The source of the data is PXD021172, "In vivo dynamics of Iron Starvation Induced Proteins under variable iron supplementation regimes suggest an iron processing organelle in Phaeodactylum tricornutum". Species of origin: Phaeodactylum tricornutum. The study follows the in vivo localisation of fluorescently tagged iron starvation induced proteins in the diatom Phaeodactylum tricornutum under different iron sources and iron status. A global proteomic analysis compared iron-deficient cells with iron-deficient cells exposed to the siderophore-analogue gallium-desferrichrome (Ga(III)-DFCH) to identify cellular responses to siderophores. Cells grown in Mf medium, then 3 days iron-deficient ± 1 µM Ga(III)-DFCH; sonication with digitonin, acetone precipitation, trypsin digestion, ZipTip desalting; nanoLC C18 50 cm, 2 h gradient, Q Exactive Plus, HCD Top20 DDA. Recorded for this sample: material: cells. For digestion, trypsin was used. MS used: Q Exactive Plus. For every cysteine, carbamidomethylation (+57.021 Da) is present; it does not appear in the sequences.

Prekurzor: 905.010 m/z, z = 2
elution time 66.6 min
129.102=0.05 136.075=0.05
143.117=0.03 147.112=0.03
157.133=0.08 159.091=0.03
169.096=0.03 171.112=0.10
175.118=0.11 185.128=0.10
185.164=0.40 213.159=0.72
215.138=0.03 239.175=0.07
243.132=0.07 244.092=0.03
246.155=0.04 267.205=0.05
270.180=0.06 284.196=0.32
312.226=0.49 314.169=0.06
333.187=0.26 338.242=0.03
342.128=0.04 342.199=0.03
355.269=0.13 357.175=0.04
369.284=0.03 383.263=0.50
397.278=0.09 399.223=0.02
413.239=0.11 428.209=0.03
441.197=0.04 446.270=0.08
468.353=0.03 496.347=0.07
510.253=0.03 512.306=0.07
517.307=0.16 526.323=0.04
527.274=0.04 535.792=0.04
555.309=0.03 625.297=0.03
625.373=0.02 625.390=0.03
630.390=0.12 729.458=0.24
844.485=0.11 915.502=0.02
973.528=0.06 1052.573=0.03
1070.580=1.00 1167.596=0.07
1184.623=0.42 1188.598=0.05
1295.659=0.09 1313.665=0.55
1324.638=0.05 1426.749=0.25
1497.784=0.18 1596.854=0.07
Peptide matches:
#1 VIVAIENPEDVIAISAR (99%)
Formula: C80H137N21O26 | Calculated mass: 1808.0044 Da | Explained intensity: 89% | Bonds covered: 15 of 16 | Protein match: 40S ribosomal protein SA (PTTT1_LOCUS25062, A0A8J9T479) | Position in protein: 67-83
Fragment ions: 143.12 -> VA-CO internal; 157.13 -> AI-CO internal; 171.11 -> VA internal; 175.12 -> y1; 185.13 -> AI internal; 185.16 -> a2; 213.16 -> b2; 215.14 -> IE-CO internal; 243.13 -> IE internal; 244.09 -> EN internal; 246.16 -> y2; 284.20 -> IVA internal; 312.23 -> b3; 314.17 -> AIE internal; 333.19 -> y3; 342.13 -> PED internal; 355.27 -> a4; 357.18 -> IEN internal; 383.26 -> b4; 397.28 -> IVAI internal; 399.22 -> DVIA internal; 413.24 -> VAIE internal; 441.20 -> PEDV internal; 446.27 -> y4; 468.35 -> a5; 496.35 -> b5; 517.31 -> y5; 535.79 -> y10^2; 625.39 -> b6; 630.39 -> y6; 729.46 -> y7; 844.49 -> y8; 973.53 -> y9; 1052.57 -> y10-H2O; 1070.58 -> y10; 1167.60 -> y11-NH3; 1184.62 -> y11; 1295.66 -> y12-H2O; 1313.67 -> y12; 1426.75 -> y13; 1497.78 -> y14; 1596.85 -> y15